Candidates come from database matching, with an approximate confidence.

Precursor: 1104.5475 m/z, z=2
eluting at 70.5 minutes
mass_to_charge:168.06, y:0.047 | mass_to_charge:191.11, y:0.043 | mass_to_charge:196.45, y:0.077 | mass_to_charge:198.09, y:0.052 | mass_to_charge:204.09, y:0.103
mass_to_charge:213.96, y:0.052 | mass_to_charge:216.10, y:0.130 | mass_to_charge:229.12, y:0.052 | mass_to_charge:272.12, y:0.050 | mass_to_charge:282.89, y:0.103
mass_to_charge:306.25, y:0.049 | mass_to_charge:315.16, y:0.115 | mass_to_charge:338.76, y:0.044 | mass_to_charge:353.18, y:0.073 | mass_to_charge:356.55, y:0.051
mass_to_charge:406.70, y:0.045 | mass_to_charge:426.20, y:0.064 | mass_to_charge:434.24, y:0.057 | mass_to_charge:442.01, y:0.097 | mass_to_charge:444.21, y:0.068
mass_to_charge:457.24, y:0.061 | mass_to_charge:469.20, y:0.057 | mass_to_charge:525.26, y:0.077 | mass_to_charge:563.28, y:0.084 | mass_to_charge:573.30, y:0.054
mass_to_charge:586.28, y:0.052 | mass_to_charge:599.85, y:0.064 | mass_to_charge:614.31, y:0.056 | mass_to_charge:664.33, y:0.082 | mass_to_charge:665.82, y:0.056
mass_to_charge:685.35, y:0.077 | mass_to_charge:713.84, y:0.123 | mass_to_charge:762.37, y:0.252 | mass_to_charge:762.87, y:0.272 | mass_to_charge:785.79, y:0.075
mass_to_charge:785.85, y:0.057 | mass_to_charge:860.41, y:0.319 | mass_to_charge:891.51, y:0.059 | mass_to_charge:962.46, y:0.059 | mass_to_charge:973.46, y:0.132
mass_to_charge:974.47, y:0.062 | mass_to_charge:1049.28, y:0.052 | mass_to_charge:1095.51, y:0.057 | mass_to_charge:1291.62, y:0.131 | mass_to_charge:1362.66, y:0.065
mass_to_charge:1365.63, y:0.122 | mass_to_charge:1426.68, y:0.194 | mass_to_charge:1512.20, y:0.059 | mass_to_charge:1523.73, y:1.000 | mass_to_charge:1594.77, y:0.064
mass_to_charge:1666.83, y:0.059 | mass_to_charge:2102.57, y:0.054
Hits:
1. EVSQVAAPPPAAETPPDSSVMK, 90%
Modifications: none
Chemical formula: C95H154N24O34S
Theoretical neutral mass: 2207.0780 Da
Precursor mass error: +1.1 ppm
Share of listed intensity explained: 58%
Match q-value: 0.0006
Source protein: SEC23 interacting protein (SEC23IP, A0A671XRP5)
Residues: 698-719
Species: Sparus aurata
Precursor neutral mass: 2207.080 Da
Fragment ions:
- internal SQ-H2O, 198.09
- internal SQ, 216.10
- b2, 229.12
- internal AAE, 272.12
- internal VSQ, 315.16
- b4-H2O, 426.20
- internal PPPAA, 434.24
- b4, 444.21
- b5-H2O, 525.26
- internal PPPAAE, 563.28
- b6, 614.31
- b7, 685.35
- y14^2, 713.84
- y15^2, 762.37
- y15^2 M+1, 762.87
- y8, 860.41
- y14, 1426.68
- y15, 1523.73
- y16, 1594.77

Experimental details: The sample was taken from Sparus aurata. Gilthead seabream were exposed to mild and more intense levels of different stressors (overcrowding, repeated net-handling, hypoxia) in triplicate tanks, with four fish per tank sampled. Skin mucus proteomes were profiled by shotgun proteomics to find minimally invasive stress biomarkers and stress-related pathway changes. Conditions of this sample: material: skin mucus; treatment: hypoxia. Cleavage enzyme: trypsin. MS instrument: Q Exactive.